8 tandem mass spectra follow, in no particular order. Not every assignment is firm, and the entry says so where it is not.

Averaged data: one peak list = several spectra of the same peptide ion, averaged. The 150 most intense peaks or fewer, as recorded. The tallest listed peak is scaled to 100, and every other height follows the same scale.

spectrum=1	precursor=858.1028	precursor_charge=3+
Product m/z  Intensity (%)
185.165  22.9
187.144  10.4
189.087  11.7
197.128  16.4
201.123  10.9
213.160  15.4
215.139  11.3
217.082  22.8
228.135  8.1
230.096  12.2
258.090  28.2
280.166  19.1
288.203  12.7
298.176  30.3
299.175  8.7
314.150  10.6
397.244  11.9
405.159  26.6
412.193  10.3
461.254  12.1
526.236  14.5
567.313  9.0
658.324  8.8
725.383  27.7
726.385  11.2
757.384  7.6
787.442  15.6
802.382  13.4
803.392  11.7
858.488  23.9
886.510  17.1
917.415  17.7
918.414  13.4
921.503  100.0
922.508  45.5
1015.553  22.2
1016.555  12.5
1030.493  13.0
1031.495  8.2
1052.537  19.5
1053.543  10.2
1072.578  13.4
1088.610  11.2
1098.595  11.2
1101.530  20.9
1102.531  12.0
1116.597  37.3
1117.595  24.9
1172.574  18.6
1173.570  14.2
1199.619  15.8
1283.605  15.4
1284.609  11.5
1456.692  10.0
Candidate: LVFDRGVVETPC[Carbamidomethyl]FMPVGTYGTVK (fairly high)
Elemental formula: C117H182N28O33S2
Matched peaks: 185.165 -> a2, 197.128 -> PV internal, 201.123 -> TV internal, 213.160 -> b2, 230.096 -> PC[Carbamidomethyl]-CO internal, 258.090 -> PC[Carbamidomethyl] internal, 405.159 -> PC[Carbamidomethyl]F internal, 461.254 -> y9^2, 567.313 -> y5, 725.383 -> y7, 726.385 -> y7+i, 787.442 -> b7, 886.510 -> b8, 921.503 -> y9, 922.508 -> y9+i, 1015.553 -> b9, 1016.555 -> b9+i, 1052.537 -> y10, 1053.543 -> y10+i, 1088.610 -> a10, 1098.595 -> b10-H2O, 1116.597 -> b10, 1117.595 -> b10+i, 1199.619 -> y11, 1456.692 -> y13

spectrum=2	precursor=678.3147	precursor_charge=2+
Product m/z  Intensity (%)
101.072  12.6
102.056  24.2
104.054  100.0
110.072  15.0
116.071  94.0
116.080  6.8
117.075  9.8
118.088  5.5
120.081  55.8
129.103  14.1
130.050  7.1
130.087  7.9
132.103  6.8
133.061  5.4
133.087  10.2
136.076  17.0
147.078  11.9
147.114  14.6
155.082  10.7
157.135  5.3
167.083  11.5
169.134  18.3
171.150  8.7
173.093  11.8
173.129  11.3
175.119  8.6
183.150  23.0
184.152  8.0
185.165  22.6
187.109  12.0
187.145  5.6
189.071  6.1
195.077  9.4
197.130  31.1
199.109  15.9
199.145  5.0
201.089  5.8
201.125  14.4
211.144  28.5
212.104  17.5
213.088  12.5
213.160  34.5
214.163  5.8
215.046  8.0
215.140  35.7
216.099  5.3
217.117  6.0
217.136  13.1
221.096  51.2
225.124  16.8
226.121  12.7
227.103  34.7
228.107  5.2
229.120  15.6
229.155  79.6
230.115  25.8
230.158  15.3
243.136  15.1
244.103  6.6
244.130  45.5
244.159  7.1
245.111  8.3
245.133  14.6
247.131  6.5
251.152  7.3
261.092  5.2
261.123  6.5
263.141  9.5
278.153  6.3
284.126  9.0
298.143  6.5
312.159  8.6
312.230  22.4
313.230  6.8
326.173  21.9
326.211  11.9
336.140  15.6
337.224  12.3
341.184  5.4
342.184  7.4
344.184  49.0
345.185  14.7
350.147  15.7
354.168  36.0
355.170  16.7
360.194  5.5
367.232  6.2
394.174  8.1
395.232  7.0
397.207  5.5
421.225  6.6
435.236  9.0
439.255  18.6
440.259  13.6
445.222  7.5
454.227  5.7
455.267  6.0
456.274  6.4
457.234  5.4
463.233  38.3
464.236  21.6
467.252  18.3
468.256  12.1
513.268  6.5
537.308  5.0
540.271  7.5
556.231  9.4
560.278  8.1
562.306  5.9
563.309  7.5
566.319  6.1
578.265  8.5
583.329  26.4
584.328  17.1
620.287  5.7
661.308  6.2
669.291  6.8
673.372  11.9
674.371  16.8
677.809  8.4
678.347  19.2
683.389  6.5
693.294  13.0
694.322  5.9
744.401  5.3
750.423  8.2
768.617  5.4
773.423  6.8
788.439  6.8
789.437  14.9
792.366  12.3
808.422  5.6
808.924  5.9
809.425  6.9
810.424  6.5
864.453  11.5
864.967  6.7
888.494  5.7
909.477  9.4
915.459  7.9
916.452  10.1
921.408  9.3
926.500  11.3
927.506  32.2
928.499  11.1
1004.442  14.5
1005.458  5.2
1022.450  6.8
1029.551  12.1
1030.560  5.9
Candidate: MGFIEDVETIMA (high)
Elemental formula: C59H94N12O20S2
Matched peaks: 102.056 -> E immonium, 104.054 -> M immonium, 120.081 -> F immonium, 189.071 -> b2, 221.096 -> y2, 336.140 -> b3, 435.236 -> y4, 578.265 -> b5, 693.294 -> b6, 792.366 -> b7, 921.408 -> b8, 1004.442 -> b9-H2O, 1005.458 -> b9-H2O+i, 1022.450 -> b9

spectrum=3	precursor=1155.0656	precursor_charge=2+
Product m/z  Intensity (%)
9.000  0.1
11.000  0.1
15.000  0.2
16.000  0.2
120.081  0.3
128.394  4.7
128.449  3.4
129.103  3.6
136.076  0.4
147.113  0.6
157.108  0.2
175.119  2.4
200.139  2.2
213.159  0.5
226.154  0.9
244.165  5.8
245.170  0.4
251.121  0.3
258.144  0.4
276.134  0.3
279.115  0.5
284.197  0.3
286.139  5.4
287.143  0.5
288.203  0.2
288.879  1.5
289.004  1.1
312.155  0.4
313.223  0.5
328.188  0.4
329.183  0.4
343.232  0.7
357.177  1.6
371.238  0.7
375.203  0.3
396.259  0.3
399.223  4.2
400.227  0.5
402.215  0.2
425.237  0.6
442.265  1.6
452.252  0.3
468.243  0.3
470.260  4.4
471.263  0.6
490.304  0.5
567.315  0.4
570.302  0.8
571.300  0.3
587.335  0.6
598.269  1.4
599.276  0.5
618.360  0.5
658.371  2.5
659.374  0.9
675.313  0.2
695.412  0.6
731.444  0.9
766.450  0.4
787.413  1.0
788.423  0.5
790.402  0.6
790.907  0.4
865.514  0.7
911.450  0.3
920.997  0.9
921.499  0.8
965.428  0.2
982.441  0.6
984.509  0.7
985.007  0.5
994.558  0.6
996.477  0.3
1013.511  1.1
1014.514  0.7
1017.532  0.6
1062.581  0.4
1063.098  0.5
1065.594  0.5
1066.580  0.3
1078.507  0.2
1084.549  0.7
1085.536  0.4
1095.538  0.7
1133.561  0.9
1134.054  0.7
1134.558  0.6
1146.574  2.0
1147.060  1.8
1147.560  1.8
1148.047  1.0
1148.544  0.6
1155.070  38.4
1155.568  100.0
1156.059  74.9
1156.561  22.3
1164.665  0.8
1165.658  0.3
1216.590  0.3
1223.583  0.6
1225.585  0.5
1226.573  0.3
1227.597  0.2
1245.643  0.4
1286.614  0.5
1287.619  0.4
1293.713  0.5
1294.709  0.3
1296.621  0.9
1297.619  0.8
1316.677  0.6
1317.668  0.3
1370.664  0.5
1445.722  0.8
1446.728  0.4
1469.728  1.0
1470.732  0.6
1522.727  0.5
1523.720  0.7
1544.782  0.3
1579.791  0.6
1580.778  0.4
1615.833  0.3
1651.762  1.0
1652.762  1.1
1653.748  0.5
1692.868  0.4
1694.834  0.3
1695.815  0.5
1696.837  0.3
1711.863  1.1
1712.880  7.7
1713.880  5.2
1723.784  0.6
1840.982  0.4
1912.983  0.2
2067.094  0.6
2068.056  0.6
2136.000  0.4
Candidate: MFYRPTNLAMAPEEAPAMLR (high)
Elemental formula: C102H161N27O28S3
Matched peaks: 120.081 -> F immonium, 136.076 -> Y immonium, 157.108 -> y1-H2O, 175.119 -> y1, 251.121 -> a2, 279.115 -> b2, 288.203 -> y2, 402.215 -> y3-NH3, 570.302 -> y5-NH3, 571.300 -> y5-NH3+i, 587.335 -> y5, 658.371 -> y6, 659.374 -> y6+i, 787.413 -> y7, 788.423 -> y7+i, 996.477 -> y9-NH3, 1013.511 -> y9, 1014.514 -> y9+i, 1084.549 -> y10, 1085.536 -> y10+i, 1155.070 -> prec^2, 1155.568 -> prec^2+i, 1156.059 -> prec^2+2i, 1156.561 -> prec^2+3i, 1225.585 -> b10, 1226.573 -> b10+i, 1227.597 -> b10+2i, 1286.614 -> y12, 1287.619 -> y12+i, 1296.621 -> b11, 1297.619 -> b11+i, 1522.727 -> b13, 1523.720 -> b13+i, 1651.762 -> b14, 1652.762 -> b14+i, 1653.748 -> b14+2i, 1694.834 -> y16-NH3, 1695.815 -> y16-NH3+i, 1696.837 -> y16-NH3+2i, 1711.863 -> y16

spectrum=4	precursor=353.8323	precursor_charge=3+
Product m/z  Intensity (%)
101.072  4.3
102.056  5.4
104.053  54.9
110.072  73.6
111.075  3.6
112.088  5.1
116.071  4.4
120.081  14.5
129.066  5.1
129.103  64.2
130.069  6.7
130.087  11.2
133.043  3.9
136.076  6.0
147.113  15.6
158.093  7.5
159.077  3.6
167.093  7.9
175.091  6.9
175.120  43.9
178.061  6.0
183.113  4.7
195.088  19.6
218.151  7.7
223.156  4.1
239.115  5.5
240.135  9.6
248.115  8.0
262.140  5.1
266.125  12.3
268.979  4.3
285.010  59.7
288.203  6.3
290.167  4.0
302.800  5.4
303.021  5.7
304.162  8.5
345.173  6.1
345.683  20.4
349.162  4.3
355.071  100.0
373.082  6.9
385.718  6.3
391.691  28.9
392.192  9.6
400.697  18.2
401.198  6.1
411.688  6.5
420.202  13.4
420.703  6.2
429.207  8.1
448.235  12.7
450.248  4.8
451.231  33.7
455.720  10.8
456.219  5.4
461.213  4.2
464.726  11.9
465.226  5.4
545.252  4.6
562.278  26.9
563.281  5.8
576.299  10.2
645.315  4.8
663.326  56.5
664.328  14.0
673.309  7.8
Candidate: MAGHTNC[Carbamidomethyl]IR (high)
Elemental formula: C41H70N16O13S2
Matched peaks: 101.072 -> AG-CO internal, 104.053 -> M immonium, 110.072 -> H immonium, 111.075 -> H immonium+i, 112.088 -> R-NH3 immonium, 129.066 -> AG internal, 133.043 -> C(cam) immonium, 158.093 -> y1-NH3, 167.093 -> GH-CO internal, 175.091 -> a2, 175.120 -> y1, 195.088 -> GH internal, 239.115 -> HT internal, 266.125 -> AGH internal, 288.203 -> y2, 391.691 -> y6-H2O^2, 392.192 -> y6-H2O^2+i, 400.697 -> y6^2, 401.198 -> y6^2+i, 420.202 -> y7-H2O^2, 420.703 -> y7-H2O^2+i, 429.207 -> y7^2, 448.235 -> y3, 455.720 -> y8-H2O^2, 456.219 -> y8-H2O^2+i, 464.726 -> y8^2, 465.226 -> y8^2+i, 545.252 -> y4-NH3, 562.278 -> y4, 563.281 -> y4+i, 645.315 -> y5-H2O, 663.326 -> y5, 664.328 -> y5+i

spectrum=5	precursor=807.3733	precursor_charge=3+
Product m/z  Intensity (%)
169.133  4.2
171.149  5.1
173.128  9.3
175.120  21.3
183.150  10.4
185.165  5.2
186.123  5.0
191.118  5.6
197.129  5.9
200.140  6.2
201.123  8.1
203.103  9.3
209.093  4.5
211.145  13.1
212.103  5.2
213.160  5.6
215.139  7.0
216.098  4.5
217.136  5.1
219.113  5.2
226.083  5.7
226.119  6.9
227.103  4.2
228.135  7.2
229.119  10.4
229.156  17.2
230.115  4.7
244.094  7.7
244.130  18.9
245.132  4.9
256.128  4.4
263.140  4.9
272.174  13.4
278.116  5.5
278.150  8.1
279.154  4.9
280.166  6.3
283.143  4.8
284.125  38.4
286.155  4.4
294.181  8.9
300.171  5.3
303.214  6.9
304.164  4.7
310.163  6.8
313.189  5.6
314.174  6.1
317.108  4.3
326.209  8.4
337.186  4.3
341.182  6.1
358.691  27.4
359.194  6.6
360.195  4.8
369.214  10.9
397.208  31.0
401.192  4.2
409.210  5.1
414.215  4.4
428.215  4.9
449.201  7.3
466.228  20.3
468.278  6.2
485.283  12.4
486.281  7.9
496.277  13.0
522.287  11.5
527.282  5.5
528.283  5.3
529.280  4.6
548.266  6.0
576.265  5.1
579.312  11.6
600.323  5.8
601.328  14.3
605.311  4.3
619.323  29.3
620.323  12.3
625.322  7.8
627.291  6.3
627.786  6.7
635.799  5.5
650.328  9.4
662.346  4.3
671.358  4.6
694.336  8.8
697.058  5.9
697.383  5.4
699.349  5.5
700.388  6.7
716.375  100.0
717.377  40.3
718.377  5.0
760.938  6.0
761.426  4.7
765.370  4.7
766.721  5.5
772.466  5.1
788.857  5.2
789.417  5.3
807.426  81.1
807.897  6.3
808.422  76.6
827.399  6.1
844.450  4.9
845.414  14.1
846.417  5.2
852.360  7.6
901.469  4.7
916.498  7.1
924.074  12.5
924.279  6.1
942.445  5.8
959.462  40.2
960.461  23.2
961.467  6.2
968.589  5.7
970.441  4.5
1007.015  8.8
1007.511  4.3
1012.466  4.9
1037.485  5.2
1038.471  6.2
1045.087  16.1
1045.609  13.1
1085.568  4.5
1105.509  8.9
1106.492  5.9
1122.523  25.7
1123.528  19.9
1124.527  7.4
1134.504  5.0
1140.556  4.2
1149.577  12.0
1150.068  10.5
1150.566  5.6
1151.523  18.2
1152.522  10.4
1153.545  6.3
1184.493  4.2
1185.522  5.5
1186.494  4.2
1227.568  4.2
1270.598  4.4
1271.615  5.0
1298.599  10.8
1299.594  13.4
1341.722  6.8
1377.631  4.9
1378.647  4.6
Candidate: LWNVHN[Deamidated]GTNNFYNEPPFAER (medium); LWNVHNGTN[Deamidated]NFYNEPPFAER (very low); LWN[Deamidated]VHNGTNNFYNEPPFAER (very low)
Positional isomers that this scan does not fully resolve.
Matched peaks for the first candidate: 175.120 -> y1, 272.174 -> a2, 286.155 -> y2-H2O, 300.171 -> b2, 304.164 -> y2, 310.163 -> y5^2, 358.691 -> y6^2, 359.194 -> y6^2+i, 414.215 -> b3, 576.265 -> b10^2, 619.323 -> y5, 620.323 -> y5+i, 699.349 -> y6-NH3, 716.375 -> y6, 717.377 -> y6+i, 718.377 -> y6+2i, 765.370 -> b6, 827.399 -> y7-H2O, 845.414 -> y7, 846.417 -> y7+i, 942.445 -> y8-NH3, 959.462 -> y8, 960.461 -> y8+i, 961.467 -> y8+2i, 1037.485 -> b9, 1105.509 -> y9-NH3, 1122.523 -> y9, 1123.528 -> a10, 1124.527 -> a10+i, 1134.504 -> b10-NH3, 1151.523 -> b10, 1152.522 -> b10+i, 1153.545 -> b10+2i, 1270.598 -> a11, 1271.615 -> a11+i, 1298.599 -> b11, 1299.594 -> b11+i

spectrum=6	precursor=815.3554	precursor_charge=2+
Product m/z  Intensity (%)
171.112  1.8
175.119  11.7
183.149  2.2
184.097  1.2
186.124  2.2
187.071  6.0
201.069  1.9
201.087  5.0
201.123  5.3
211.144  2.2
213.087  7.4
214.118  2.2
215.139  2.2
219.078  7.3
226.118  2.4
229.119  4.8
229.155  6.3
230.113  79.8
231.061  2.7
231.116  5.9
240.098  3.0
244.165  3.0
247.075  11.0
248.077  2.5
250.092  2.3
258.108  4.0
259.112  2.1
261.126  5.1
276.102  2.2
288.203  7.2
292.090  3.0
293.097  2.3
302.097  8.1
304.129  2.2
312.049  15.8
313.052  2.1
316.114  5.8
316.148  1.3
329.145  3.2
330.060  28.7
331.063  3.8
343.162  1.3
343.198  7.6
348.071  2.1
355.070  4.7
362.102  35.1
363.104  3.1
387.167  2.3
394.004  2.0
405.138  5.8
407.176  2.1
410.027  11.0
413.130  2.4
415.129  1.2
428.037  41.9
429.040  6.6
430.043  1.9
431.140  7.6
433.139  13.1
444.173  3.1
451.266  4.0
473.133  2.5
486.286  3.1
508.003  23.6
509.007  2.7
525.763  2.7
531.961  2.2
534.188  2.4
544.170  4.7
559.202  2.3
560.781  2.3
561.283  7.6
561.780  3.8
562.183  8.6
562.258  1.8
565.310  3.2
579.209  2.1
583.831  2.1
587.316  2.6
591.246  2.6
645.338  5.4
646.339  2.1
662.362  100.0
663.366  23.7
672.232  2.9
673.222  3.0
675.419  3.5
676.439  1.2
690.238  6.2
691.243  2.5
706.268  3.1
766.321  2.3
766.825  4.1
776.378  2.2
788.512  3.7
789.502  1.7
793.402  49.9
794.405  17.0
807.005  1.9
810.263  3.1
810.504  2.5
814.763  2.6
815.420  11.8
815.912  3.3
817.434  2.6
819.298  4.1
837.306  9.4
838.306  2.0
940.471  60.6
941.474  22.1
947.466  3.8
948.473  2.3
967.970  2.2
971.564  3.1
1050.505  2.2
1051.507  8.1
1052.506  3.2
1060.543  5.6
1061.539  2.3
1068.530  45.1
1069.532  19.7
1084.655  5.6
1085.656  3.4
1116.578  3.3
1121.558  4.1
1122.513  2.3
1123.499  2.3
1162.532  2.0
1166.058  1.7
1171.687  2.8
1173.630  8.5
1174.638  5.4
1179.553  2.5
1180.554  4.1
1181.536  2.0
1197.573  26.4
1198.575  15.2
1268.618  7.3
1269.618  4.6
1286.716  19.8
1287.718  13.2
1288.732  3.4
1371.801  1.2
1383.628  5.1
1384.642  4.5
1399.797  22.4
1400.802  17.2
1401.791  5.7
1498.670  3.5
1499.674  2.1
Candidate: MDDAEQFMPNYLR (high)
Elemental formula: C70H104N18O23S2
Matched peaks: 175.119 -> y1, 187.071 -> DA internal, 201.087 -> AE internal, 219.078 -> a2, 230.113 -> EQ-CO internal, 231.061 -> DD internal, 231.116 -> EQ-CO internal+i, 240.098 -> EQ-H2O internal, 247.075 -> b2, 248.077 -> b2+i, 258.108 -> EQ internal, 288.203 -> y2, 302.097 -> DDA internal, 316.114 -> DAE internal, 329.145 -> AEQ internal, 362.102 -> b3, 363.104 -> b3+i, 405.138 -> a4, 407.176 -> QFM internal, 415.129 -> b4-H2O, 431.140 -> DDAE internal, 433.139 -> b4, 444.173 -> DAEQ internal, 451.266 -> y3, 534.188 -> a5, 544.170 -> b5-H2O, 562.183 -> b5, 565.310 -> y4, 645.338 -> y5-NH3, 646.339 -> y5-NH3+i, 662.362 -> y5, 663.366 -> y5+i, 672.232 -> b6-H2O, 690.238 -> b6, 691.243 -> b6+i, 776.378 -> y6-NH3, 793.402 -> y6, 794.405 -> y6+i, 819.298 -> b7-H2O, 837.306 -> b7, 838.306 -> b7+i, 940.471 -> y7, 941.474 -> y7+i, 1051.507 -> y8-NH3, 1052.506 -> y8-NH3+i, 1068.530 -> y8, 1069.532 -> y8+i, 1179.553 -> y9-H2O, 1180.554 -> y9-NH3, 1197.573 -> y9, 1198.575 -> y9+i, 1268.618 -> y10, 1269.618 -> y10+i, 1383.628 -> y11, 1384.642 -> y11+i, 1498.670 -> y12, 1499.674 -> y12+i

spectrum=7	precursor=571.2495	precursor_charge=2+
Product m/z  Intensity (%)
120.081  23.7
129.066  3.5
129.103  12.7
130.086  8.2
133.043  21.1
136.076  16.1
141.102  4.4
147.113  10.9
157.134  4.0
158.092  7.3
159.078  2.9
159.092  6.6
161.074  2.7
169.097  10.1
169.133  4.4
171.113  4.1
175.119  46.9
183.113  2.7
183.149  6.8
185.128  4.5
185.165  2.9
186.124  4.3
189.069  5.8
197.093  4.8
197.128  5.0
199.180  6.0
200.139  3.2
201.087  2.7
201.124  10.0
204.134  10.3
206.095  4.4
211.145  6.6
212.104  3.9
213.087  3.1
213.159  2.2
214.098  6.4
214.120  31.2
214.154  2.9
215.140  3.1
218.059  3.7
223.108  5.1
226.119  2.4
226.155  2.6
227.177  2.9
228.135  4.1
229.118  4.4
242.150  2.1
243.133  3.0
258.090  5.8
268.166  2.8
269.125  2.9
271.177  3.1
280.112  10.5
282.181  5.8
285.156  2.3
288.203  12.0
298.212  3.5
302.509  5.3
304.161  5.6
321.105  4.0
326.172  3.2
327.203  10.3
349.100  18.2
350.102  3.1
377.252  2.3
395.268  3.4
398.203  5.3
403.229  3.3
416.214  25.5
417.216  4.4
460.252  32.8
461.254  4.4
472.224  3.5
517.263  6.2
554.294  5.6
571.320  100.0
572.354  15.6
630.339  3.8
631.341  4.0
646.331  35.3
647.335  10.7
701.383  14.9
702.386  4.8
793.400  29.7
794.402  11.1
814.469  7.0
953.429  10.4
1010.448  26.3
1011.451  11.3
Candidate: MGC[Carbamidomethyl]FWGVER (high)
Elemental formula: C50H72N14O13S2
Matched peaks: 120.081 -> F immonium, 133.043 -> C(cam) immonium, 158.092 -> y1-NH3, 159.092 -> W immonium, 161.074 -> a2, 175.119 -> y1, 189.069 -> b2, 304.161 -> y2, 321.105 -> a3, 349.100 -> b3, 350.102 -> b3+i, 403.229 -> y3, 460.252 -> y4, 461.254 -> y4+i, 472.224 -> WGVE internal, 646.331 -> y5, 647.335 -> y5+i, 793.400 -> y6, 794.402 -> y6+i, 953.429 -> y7, 1010.448 -> y8, 1011.451 -> y8+i

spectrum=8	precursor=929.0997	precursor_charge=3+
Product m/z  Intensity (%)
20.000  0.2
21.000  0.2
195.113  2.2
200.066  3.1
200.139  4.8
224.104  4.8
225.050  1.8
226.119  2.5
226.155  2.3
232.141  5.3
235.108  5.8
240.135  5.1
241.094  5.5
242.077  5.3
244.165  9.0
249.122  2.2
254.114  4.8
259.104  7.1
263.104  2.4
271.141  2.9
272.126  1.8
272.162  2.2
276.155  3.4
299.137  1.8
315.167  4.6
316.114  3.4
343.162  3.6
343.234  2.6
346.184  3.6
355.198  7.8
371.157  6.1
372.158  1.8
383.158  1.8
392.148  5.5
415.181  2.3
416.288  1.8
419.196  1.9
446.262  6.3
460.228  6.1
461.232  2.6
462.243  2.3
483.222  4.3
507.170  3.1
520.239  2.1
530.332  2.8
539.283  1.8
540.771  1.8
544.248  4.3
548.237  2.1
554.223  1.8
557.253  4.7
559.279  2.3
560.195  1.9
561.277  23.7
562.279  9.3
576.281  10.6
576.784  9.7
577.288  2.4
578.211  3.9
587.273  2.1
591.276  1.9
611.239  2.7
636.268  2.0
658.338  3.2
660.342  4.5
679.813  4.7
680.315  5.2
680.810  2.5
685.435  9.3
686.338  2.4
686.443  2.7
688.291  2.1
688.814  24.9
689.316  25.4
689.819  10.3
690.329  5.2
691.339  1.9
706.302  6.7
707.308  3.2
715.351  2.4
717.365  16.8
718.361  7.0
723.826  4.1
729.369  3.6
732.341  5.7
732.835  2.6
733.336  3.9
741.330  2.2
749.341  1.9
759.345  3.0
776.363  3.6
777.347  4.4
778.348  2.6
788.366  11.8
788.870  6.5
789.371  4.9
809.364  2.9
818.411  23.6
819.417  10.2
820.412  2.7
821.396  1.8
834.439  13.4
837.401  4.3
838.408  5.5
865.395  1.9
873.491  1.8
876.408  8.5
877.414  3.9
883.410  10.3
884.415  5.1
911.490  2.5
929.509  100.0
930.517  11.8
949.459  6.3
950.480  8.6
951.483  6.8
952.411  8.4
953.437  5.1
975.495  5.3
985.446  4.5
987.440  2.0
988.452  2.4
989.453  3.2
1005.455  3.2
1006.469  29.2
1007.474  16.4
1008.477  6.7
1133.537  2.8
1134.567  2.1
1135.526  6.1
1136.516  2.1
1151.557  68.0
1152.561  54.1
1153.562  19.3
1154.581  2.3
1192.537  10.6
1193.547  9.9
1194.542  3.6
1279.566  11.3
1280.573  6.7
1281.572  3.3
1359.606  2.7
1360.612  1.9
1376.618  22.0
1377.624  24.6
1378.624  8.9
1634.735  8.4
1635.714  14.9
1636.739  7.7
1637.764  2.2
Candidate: LN[Deamidated]FAVQYQGKN[Deamidated]GSPSGEGMTGVTNNGR (high)
Elemental formula: C116H181N35O43S
Matched peaks: 232.141 -> y2, 254.114 -> SPS-H2O internal, 272.126 -> SPS internal, 315.167 -> VTN internal, 346.184 -> y3, 371.157 -> PSGE internal, 372.158 -> PSGE internal+i, 460.228 -> y4, 461.232 -> y4+i, 544.248 -> y5-NH3, 561.277 -> y5, 562.279 -> y5+i, 660.342 -> y6, 679.813 -> y14-H2O^2, 680.315 -> y14-NH3^2, 680.810 -> y14-NH3^2+i, 688.814 -> y14^2, 689.316 -> y14^2+i, 689.819 -> y14^2+2i, 690.329 -> y14^2+3i, 717.365 -> y7, 718.361 -> y7+i, 723.826 -> y15-NH3^2, 732.341 -> y15^2, 732.835 -> y15^2+i, 733.336 -> y15^2+2i, 788.366 -> b15-H2O^2, 788.870 -> b15-H2O^2+i, 789.371 -> b15-H2O^2+2i, 809.364 -> y17-H2O^2, 818.411 -> y8, 819.417 -> y8+i, 820.412 -> y8+2i, 837.401 -> b7, 949.459 -> y9, 988.452 -> y10-H2O, 989.453 -> y10-NH3, 1005.455 -> b9-NH3, 1006.469 -> y10, 1007.474 -> y10+i, 1008.477 -> y10+2i, 1135.526 -> y11, 1136.516 -> y11+i, 1192.537 -> y12, 1193.547 -> y12+i, 1194.542 -> y12+2i, 1279.566 -> y13, 1280.573 -> y13+i, 1281.572 -> y13+2i, 1359.606 -> y14-NH3, 1360.612 -> y14-NH3+i, 1376.618 -> y14, 1377.624 -> y14+i, 1378.624 -> y14+2i, 1635.714 -> y17, 1636.739 -> y17+i, 1637.764 -> y17+2i

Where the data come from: Sample origin: Escherichia coli. Fragmented by HCD.